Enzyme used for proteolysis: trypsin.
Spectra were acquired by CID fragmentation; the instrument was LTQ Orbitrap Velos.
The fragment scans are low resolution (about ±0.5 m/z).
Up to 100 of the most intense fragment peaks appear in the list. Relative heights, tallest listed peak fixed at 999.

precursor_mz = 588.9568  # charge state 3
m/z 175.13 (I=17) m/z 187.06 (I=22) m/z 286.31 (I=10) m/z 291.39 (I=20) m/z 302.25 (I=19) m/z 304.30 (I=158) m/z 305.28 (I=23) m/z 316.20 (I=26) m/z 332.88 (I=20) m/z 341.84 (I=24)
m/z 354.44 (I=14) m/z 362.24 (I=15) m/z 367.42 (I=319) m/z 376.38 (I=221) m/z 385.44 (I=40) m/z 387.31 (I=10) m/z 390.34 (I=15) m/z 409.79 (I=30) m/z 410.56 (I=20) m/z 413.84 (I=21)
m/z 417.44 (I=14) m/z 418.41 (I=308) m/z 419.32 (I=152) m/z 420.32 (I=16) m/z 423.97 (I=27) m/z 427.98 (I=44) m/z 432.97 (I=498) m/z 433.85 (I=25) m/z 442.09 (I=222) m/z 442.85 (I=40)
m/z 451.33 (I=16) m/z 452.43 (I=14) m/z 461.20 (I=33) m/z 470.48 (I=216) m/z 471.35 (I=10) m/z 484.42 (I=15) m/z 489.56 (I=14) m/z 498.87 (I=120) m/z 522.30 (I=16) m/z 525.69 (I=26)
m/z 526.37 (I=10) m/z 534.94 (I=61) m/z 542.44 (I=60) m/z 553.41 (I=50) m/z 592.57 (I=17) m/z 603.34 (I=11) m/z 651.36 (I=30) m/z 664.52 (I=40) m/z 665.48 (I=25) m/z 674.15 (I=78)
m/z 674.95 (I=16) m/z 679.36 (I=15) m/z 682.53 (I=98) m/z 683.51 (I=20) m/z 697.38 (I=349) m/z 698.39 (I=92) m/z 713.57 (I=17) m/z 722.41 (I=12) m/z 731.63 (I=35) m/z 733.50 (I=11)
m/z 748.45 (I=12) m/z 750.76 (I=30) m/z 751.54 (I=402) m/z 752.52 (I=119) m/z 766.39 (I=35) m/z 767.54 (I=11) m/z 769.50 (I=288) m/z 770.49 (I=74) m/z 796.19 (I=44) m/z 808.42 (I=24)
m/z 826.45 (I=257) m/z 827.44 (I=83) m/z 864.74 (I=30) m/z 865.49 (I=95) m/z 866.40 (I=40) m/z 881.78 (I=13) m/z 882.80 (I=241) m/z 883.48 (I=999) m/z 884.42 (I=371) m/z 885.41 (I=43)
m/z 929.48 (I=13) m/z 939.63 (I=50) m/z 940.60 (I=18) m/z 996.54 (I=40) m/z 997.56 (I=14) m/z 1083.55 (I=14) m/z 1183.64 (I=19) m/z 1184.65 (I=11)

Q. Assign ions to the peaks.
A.
  304.30 y2 +ER
  419.32 y3 +D
  697.38 y5 +DY
  826.45 y6 +E
  413.84 y6^2+
  883.48 y7 +G
  996.54 y8 +I
  498.87 y8^2+
  1083.55 y9 +S
  542.44 y9^2+
  418.41 b1 +(itraq8)-I
  682.53 b3 +YT
  769.50 b4 +S
  882.80 b5 +I
  939.63 b6 +G
  470.48 b6^2+
  534.94 b7^2+ +E
  674.15 b9^2+ +DY
  731.63 b10^2+ +D
  796.19 b11^2+ +E
  808.42 y6-18
  865.49 y7-18
  664.52 b3-18
  751.54 b4-18
  553.41 a2
  442.09 b5^2+ or y7^2+
  420.32 y3 isotope
  683.51 b3 isotope
  698.39 y5 isotope
  752.52 b4-18 isotope
  770.49 b4 isotope
  827.44 y6 isotope
  884.42 y7 isotope
  940.60 b6 isotope
  997.56 y8 isotope

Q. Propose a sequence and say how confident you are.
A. (itraq8)-IYTSIGEDYDER
Chance of being right: 99%